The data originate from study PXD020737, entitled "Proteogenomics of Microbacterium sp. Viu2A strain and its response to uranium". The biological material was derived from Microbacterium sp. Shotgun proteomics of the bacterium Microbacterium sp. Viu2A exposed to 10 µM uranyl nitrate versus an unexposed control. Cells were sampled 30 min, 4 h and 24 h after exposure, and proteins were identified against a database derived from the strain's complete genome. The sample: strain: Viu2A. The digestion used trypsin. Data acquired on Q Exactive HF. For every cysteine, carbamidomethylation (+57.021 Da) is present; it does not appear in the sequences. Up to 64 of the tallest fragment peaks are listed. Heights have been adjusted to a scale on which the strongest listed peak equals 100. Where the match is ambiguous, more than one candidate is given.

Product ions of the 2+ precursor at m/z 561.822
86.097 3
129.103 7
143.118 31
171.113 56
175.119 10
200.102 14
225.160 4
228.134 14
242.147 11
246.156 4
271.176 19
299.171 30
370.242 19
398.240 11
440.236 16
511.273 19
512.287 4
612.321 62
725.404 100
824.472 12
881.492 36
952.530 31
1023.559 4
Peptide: VAAGVLTAGHAR
Probability: 0.99
PTMs: none; Calculated monoisotopic mass: 1121.6305 Da; Bonds covered: 10 of 11; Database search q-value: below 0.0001; Neutral mass: 1121.629 Da; Order not shown by the fragments: G9-H10
Peak annotations: {"immonium L/I": 86.097, "a(2)": 143.118, "b(2)": 171.113, "y(1)": 175.119, "AAG internal": 200.102, "AGV internal": 228.134, "b(3)": 242.147, "y(2)": 246.156, "a(4)": 271.176, "b(4)": 299.171, "a(5)": 370.242, "b(5)": 398.240, "y(4)": 440.236, "y(5)": 511.273, "y(11)^2+": 512.287, "y(6)": 612.321, "y(7)": 725.404, "y(8)": 824.472, "y(9)": 881.492, "y(10)": 952.530, "y(11)": 1023.559}